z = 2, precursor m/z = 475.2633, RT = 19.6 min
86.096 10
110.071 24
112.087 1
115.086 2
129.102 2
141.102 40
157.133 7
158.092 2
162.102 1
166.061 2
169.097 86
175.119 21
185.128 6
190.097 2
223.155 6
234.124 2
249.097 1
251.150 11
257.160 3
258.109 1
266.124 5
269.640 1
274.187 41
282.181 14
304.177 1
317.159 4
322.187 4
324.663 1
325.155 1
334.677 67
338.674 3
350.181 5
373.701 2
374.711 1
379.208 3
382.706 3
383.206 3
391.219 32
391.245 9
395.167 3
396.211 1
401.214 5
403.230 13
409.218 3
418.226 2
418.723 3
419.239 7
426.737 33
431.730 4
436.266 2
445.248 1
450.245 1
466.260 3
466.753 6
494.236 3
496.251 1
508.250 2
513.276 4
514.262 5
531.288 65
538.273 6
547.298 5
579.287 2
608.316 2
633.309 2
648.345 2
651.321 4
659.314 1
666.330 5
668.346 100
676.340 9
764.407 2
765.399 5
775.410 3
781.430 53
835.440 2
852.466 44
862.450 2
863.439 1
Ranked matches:
  PALHQEVR, probability 0.99
Modified residues: none
Intensity explained: 91%
Cleavages seen: 7 of 7
Neutral mass: 948.512 Da
Fragment matches: 175.119 [y1]; 274.187 [y2]; 403.230 [y3]; 531.288 [y4]; 668.346 [y5]; 334.677 [y5^2]; 781.430 [y6]; 391.219 [y6^2]; 852.466 [y7]; 426.737 [y7^2]; 169.097 [b2]; 282.181 [b3]; 419.239 [b4]; 547.298 [b5]; 676.340 [b6]; 338.674 [b6^2]; 775.410 [b7]; 158.092 [y1-NH3]; 257.160 [y2-NH3]; 513.276 [y4-H2O]; 514.262 [y4-NH3]; 651.321 [y5-NH3]; 764.407 [y6-NH3]; 382.706 [y6-NH3^2]; 835.440 [y7-NH3]; 418.226 [y7-NH3^2]; 659.314 [b6-NH3]; 141.102 [a2]; 391.245 [a4]; 648.345 [a6]; 466.260 [precursor-H2O^2]; 466.753 [precursor-NH3^2]; 157.133 [AL-CO internal]; 185.128 [AL internal]; 223.155 [LH-CO internal]; 251.150 [LH internal]; 258.109 [QE internal]; 266.124 [HQ internal]; 322.187 [ALH internal]; 379.208 [LHQ internal]; 395.167 [HQE internal]; 450.245 [ALHQ internal]; 494.236 [HQEV internal]; 508.250 [LHQE internal]; 86.096 [immonium L/I]; 110.071 [immonium H]; 112.087 [immonium R-NH3]

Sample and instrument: The sample was sourced from Prevotella intermedia ATCC 25611 = DSM 20706. The sample: strain: ATCC 25611. The proteins underwent trypsin digestion. Spectra were acquired on Orbitrap Fusion Lumos.